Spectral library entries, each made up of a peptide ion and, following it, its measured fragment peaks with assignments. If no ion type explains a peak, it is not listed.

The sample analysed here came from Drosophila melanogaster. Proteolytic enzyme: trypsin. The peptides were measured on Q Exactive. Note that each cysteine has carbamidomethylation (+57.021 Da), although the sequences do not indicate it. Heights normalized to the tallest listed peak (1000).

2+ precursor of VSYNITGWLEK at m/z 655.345
102.055[87] = E immonium
129.103[196] = y1-H2O
130.086[119] = y1-NH3
136.076[1000] = Y immonium
147.113[199] = y1
159.092[102] = W immonium
159.113[188] = a2
169.097[62] = b2-H2O
187.108[193] = b2
187.143[28] = internal-IT-CO
197.129[36] = internal-IT-H2O
200.140[67] = internal-NI-CO
215.140[69] = internal-IT
223.108[498] = internal-SY-CO
228.134[72] = internal-NI
233.092[35] = internal-SY-H2O
243.134[60] = internal-LE
244.109[20] = internal-GW
250.119[59] = internal-YN-CO
251.102[175] = internal-SY
258.145[137] = y2-H2O
276.155[131] = y2
278.114[240] = internal-YN
332.160[106] = b3-H2O
345.156[68] = internal-TGW
365.145[87] = internal-SYN
389.241[160] = y3
391.198[29] = internal-YNI
458.237[71] = internal-ITGW
464.214[21] = b4
575.321[100] = y4
632.341[287] = y5
733.389[626] = y6
846.474[248] = y7
943.486[32] = y8-NH3
960.518[341] = y8
1123.581[221] = y9
1210.610[225] = y10
Certainty: firm